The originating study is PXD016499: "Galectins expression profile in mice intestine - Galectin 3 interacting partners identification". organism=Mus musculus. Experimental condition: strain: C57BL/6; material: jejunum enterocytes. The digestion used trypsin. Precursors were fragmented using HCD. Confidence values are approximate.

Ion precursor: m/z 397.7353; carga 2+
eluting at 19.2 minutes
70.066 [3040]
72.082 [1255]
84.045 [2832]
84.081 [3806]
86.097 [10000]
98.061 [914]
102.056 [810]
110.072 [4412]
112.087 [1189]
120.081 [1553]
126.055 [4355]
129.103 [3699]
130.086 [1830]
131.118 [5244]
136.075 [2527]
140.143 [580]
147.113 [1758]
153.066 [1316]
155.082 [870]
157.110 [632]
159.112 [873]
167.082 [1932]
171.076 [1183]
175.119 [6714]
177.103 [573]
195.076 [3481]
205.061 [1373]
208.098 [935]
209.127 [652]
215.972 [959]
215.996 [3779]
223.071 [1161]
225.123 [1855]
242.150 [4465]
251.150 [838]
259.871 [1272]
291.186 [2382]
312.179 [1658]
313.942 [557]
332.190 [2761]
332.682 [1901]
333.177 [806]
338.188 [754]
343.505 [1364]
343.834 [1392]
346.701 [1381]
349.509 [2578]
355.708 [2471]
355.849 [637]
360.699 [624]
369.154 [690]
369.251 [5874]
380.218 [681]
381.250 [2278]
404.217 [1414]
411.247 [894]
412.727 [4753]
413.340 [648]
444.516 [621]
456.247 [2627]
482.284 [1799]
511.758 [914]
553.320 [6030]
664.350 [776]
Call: LQAAVHR
Confidence in the match: fairly high
Also possible: none in contention
Modified residues: none; Formula: C34H59N13O9; Calculated mass: 793.4559 Da; Backbone bonds with an ion: 5 of 6; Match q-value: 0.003; Protein: Ribosome-releasing factor 2, mitochondrial (Gfm2, Q8R2Q4); Location: 311-317; Protein's organism: Mus musculus; Order not shown by the fragments: L1-Q2
Marked peaks:
70.066 [3040] (?)
72.082 [1255] (imm V)
84.045 [2832] (imm Q-NH3)
84.081 [3806] (?)
86.097 [10000] (imm L/I)
98.061 [914] (?)
102.056 [810] (?)
110.072 [4412] (imm H)
112.087 [1189] (imm R-NH3)
120.081 [1553] (?)
126.055 [4355] (?)
129.103 [3699] (?)
130.086 [1830] (?)
131.118 [5244] (?)
136.075 [2527] (?)
140.143 [580] (?)
147.113 [1758] (?)
153.066 [1316] (?)
155.082 [870] (?)
157.110 [632] (y1-H2O)
159.112 [873] (?)
167.082 [1932] (?)
171.076 [1183] (?)
175.119 [6714] (y1)
177.103 [573] (?)
195.076 [3481] (?)
205.061 [1373] (?)
208.098 [935] (?)
209.127 [652] (?)
215.972 [959] (?)
215.996 [3779] (?)
223.071 [1161] (?)
225.123 [1855] (b2-NH3)
242.150 [4465] (b2)
251.150 [838] (?)
259.871 [1272] (?)
291.186 [2382] (?)
312.179 [1658] (y2)
313.942 [557] (?)
332.190 [2761] (?)
332.682 [1901] (y6-NH3(2+))
333.177 [806] (?)
338.188 [754] (?)
343.505 [1364] (?)
343.834 [1392] (?)
346.701 [1381] (?)
349.509 [2578] (?)
355.708 [2471] (?)
355.849 [637] (?)
360.699 [624] (?)
369.154 [690] (?)
369.251 [5874] (?)
380.218 [681] (?)
381.250 [2278] (?)
404.217 [1414] (?)
411.247 [894] (y3)
412.727 [4753] (?)
413.340 [648] (?)
444.516 [621] (?)
456.247 [2627] (?)
482.284 [1799] (y4)
511.758 [914] (?)
553.320 [6030] (y5)
664.350 [776] (y6-NH3)